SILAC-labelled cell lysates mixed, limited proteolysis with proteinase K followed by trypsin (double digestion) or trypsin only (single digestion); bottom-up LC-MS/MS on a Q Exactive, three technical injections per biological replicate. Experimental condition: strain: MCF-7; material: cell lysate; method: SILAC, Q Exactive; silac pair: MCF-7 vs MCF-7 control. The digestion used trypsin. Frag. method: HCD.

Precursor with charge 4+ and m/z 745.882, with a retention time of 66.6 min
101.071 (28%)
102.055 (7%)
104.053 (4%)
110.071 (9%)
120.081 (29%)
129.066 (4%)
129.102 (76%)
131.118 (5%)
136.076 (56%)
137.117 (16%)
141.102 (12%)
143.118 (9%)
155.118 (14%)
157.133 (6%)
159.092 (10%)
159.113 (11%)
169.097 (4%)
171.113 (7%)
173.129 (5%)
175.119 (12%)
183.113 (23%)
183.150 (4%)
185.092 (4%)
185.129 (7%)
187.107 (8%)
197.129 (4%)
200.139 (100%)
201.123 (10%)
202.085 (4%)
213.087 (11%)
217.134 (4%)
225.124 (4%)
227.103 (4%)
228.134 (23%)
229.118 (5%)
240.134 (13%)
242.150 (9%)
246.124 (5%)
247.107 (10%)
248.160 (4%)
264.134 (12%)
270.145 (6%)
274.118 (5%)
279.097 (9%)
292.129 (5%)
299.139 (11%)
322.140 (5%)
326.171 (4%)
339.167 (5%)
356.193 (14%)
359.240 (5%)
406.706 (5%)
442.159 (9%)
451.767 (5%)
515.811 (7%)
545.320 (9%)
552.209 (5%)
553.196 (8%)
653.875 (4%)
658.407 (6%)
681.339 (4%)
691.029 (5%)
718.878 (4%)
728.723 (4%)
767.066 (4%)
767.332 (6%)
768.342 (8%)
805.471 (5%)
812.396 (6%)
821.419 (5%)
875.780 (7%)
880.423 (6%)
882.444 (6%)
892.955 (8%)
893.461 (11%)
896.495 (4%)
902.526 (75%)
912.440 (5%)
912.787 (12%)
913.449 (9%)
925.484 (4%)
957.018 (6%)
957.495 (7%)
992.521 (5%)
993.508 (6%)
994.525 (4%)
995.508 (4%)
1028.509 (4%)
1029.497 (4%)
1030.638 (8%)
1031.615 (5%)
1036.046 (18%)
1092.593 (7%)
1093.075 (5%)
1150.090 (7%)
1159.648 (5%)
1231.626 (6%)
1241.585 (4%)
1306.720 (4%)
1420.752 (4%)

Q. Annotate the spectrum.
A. y1 at 175.119 | y3 at 359.240 | y4 at 545.320 | y5 at 658.407 | y6 at 805.471 | y7 at 902.526 | y7++ at 451.767 | y8 at 1030.638 | y8++ at 515.811 | y9 at 1159.648 | y10 at 1306.720 | y10++ at 653.875 | y11 at 1420.752 | y14++ at 892.955 | y15++ at 957.018 | y16++ at 992.521 | y17++ at 1036.046 | y17+++ at 691.029 | y18++ at 1092.593 | y18+++ at 728.723 | y19++ at 1150.090 | y19+++ at 767.066 | y20++ at 1231.626 | y20+++ at 821.419 | y21+++ at 875.780 | b2 at 228.134 | b3 at 356.193 | b22+++ at 912.440 | b3-NH3 at 339.167 | a2 at 200.139 | internal-LA-CO at 157.133 | internal-IS-CO at 173.129 | internal-IS-H2O at 183.113 | internal-LA at 185.129 | internal-IS at 201.123 | internal-DI at 229.118 | internal-LQ at 242.150 | internal-QY-CO at 264.134 | internal-YD at 279.097 | internal-QY at 292.129 | internal-YYD at 442.159 | Imm-Q at 101.071 | Imm-E at 102.055 | Imm-F at 120.081 | Imm-Y at 136.076 | Imm-W at 159.092 | y14++ 13C at 893.461

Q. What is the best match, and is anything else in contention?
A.
- NLQYYDISAKSNYNFEKPFLWLAR	0.99

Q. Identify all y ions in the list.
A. y1, y3, y4, y5, y6, y7, y8, y9, y10, y11, y14, y15, y16, y17, y18, y19, y20 and y21.